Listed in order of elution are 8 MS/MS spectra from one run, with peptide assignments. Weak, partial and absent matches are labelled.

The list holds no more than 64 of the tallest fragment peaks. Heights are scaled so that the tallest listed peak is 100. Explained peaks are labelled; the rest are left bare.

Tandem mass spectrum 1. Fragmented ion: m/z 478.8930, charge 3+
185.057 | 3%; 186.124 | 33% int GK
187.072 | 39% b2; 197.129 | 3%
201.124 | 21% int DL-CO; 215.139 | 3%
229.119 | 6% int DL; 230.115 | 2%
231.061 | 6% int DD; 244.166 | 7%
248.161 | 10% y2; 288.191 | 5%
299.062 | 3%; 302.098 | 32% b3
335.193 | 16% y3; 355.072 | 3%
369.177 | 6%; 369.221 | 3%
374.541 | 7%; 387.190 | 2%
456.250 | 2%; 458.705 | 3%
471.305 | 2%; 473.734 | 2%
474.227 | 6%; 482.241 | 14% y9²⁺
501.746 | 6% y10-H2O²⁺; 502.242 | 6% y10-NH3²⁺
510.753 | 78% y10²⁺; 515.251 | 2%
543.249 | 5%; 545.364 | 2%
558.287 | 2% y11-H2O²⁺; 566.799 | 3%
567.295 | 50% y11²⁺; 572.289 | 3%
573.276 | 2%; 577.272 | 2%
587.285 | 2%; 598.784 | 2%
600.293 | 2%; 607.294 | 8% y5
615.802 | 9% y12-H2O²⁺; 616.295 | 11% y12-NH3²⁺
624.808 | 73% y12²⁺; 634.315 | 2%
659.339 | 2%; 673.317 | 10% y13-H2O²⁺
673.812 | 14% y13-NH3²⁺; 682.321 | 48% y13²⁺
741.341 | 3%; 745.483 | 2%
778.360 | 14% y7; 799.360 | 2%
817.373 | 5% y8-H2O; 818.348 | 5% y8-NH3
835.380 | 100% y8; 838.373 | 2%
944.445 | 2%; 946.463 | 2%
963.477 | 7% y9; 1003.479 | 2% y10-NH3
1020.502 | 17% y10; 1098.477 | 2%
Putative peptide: ADDLGKGGNE(me)ESTK [45%] / ADDLGKGGNEE(me)STK [45%]
Too few site-determining ions to place the modification firmly.

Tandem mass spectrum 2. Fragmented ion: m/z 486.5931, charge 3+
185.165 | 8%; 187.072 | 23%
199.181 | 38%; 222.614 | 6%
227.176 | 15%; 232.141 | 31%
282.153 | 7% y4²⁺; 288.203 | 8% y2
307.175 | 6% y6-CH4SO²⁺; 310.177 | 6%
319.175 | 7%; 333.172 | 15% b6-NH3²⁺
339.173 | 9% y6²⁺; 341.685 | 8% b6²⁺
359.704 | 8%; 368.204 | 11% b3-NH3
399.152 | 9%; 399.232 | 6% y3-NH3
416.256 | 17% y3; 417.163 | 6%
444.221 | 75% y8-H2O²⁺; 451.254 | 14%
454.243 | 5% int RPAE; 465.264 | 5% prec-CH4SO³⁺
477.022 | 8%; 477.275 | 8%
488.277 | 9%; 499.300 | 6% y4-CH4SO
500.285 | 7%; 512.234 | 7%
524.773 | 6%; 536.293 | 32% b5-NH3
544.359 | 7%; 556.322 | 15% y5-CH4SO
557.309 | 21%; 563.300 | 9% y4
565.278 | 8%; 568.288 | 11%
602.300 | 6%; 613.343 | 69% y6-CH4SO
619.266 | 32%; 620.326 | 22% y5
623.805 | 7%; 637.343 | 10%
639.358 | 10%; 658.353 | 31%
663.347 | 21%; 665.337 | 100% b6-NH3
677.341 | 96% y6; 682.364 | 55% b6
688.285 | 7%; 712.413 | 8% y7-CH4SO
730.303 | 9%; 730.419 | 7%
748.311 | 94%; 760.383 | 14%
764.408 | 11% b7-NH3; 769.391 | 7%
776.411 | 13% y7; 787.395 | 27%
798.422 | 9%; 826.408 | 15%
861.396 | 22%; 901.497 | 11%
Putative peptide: R(cit)ARPAEVGGM(ox)QLR [85%]
Modifications: citrullination on R1 and oxidation on M10
Molecular formula: C59H104N22O19S
Matched intensity: 50%
Bonds covered: 6 of 12

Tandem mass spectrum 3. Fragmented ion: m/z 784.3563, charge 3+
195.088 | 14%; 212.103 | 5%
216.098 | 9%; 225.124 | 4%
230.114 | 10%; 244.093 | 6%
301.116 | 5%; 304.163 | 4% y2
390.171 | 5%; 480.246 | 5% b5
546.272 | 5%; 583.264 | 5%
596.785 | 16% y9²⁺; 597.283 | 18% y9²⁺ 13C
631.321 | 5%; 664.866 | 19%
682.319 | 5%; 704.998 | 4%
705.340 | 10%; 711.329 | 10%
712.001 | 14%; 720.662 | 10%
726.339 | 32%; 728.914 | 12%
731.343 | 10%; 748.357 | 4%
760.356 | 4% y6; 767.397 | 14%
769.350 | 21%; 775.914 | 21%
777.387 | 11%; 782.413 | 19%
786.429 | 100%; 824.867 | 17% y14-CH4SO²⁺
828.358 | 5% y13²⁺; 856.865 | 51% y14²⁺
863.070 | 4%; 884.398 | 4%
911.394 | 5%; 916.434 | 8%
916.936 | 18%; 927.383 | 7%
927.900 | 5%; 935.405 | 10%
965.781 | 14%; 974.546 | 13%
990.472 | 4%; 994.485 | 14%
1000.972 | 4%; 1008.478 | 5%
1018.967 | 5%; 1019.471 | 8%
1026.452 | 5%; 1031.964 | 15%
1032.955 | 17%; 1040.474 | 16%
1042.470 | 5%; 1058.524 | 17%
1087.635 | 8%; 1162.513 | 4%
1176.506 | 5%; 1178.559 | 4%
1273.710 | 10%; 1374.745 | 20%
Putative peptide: DGPPLRGSNM(ox)DFREPTEEER at M+3 [60%] / DGPPLRGSN(deam)M(ox)DFREPTEEER at M+2 [20%]
Either deamidation, or the instrument picked a heavier isotope.

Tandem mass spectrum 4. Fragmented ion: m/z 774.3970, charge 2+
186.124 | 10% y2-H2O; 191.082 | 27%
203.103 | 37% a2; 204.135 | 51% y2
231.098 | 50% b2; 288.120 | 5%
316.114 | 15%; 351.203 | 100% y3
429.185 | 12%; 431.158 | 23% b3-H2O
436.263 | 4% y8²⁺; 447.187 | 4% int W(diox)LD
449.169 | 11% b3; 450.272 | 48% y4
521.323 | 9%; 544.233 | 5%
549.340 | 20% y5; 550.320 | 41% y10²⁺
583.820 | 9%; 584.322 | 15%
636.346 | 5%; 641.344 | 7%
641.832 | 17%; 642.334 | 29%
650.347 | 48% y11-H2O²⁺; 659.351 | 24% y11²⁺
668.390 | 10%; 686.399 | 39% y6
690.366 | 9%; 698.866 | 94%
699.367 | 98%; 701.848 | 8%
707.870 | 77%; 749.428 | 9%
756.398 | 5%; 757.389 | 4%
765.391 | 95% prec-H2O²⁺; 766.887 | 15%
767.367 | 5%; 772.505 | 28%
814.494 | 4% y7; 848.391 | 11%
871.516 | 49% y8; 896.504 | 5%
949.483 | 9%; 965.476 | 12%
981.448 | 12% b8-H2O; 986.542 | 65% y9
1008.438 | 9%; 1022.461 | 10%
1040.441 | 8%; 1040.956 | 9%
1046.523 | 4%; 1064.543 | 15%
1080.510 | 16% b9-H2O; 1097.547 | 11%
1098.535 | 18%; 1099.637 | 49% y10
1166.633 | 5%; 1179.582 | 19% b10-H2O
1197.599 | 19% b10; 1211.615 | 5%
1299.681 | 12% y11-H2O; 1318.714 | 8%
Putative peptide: TEW(diox)LDGKHVVFGK [90%]
Modifications: dioxidation on W3
Molecular formula: C71H106N18O21
Matched intensity: 57%
Bonds covered: 10 of 12

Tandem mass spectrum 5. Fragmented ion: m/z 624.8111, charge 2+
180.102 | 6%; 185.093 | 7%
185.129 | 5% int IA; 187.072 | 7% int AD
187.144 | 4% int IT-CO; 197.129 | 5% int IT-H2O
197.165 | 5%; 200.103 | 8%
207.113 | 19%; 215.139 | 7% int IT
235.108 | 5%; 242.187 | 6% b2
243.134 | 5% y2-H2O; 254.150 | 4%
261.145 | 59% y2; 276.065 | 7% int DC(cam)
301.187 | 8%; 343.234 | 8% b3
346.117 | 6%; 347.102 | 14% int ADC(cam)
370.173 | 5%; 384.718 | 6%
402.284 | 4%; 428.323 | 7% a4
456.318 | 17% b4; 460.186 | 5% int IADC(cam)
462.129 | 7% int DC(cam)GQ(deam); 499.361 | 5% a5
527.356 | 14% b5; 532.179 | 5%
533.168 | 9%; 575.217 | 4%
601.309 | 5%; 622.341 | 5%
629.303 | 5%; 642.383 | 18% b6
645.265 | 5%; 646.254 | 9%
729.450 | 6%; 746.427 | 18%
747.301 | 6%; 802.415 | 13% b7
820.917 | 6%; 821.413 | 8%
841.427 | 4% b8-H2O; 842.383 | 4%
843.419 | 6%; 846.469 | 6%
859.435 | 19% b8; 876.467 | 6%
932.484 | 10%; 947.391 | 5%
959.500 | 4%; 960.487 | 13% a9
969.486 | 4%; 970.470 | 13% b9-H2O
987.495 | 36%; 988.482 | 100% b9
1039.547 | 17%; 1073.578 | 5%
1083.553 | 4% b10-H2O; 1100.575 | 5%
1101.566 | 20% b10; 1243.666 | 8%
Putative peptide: KITIADC(cam)GQ(deam)LE [70%] / KITIADC(cam)GQLE at M+1 [25%]
Either deamidation, or the instrument picked a heavier isotope.

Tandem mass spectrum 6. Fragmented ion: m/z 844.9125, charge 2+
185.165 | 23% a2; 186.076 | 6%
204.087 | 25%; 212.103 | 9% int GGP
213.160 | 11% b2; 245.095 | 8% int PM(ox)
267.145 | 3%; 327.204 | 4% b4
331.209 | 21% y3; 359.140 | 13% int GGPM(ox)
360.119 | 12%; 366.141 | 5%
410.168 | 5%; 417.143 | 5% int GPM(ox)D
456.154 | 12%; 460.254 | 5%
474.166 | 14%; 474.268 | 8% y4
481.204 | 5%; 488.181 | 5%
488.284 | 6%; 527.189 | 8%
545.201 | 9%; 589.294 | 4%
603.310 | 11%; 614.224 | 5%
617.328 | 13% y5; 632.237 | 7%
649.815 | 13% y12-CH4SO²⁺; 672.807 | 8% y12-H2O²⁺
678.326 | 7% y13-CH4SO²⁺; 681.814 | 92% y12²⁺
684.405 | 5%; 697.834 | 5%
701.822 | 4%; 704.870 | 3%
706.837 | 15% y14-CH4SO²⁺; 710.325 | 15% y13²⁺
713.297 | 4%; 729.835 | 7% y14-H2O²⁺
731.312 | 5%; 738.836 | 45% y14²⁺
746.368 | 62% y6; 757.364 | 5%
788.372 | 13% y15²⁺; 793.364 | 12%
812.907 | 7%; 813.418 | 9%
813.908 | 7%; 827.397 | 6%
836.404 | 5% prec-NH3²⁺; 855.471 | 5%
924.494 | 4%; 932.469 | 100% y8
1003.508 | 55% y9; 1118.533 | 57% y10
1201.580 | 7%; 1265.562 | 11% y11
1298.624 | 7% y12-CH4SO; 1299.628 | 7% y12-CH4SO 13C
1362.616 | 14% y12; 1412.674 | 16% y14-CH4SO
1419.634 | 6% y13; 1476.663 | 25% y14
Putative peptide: LVGGPM(ox)DASVEE(me)E(me)GVR [45%] / LVGGPM(ox)DASVE(me)EE(me)GVR [25%] / LVGGPM(ox)DASVE(me)E(me)EGVR [15%]
Too few site-determining ions to place the modification firmly.

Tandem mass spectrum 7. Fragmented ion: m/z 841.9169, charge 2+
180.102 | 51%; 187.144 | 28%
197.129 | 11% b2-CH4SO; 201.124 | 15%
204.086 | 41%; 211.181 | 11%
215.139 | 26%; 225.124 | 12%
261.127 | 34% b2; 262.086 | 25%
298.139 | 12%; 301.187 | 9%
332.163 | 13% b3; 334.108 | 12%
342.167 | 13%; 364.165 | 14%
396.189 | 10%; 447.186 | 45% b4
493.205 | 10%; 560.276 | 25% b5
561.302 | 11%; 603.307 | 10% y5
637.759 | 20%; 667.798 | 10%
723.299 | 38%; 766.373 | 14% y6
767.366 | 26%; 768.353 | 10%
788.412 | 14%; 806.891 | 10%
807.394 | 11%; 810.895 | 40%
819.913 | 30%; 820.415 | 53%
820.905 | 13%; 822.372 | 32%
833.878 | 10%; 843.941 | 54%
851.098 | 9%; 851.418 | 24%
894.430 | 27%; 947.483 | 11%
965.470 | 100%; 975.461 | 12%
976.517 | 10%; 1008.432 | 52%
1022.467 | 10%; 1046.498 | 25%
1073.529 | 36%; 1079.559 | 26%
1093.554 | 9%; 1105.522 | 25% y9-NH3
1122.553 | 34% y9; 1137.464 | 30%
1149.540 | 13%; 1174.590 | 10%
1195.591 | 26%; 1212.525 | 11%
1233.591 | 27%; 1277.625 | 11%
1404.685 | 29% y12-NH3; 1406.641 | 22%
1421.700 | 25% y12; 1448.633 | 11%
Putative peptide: IM(ox)ADIRAQ(deam)YDELAR at M+1 [70%] / IM(ox)ADIRAQYDELAR at M+2 [20%]
Either deamidation, or the instrument picked a heavier isotope.

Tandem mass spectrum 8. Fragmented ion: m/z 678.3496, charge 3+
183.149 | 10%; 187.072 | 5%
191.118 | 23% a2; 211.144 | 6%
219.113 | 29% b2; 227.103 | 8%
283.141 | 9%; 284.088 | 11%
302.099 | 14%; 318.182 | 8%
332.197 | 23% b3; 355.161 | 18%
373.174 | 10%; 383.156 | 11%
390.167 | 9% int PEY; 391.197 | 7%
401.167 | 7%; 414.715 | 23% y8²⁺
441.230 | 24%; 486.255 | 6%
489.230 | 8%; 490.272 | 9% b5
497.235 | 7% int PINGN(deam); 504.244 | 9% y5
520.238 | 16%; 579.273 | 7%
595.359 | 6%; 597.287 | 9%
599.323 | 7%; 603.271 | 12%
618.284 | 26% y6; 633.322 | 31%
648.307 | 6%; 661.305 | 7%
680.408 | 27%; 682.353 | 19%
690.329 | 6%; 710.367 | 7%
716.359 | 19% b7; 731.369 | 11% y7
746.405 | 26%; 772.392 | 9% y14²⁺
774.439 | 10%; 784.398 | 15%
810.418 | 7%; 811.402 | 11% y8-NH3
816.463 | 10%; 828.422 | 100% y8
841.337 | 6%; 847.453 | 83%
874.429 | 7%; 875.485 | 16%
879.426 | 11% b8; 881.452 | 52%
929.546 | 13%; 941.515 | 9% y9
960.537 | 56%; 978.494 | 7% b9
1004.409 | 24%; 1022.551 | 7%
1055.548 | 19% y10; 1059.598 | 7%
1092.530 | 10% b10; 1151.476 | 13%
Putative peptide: AFLASPEYVNLPINGN(deam)GKQ [70%] / AFLASPEYVNLPINGNGKQ(deam) [20%]
Too few site-determining ions to place the modification firmly.

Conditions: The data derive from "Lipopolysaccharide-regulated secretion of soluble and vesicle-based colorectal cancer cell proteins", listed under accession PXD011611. The origin of the sample is Homo sapiens. Sample conditions: health: colorectal cancer. The digest was prepared with trypsin. Precursors were fragmented using HCD; instrument: Q Exactive.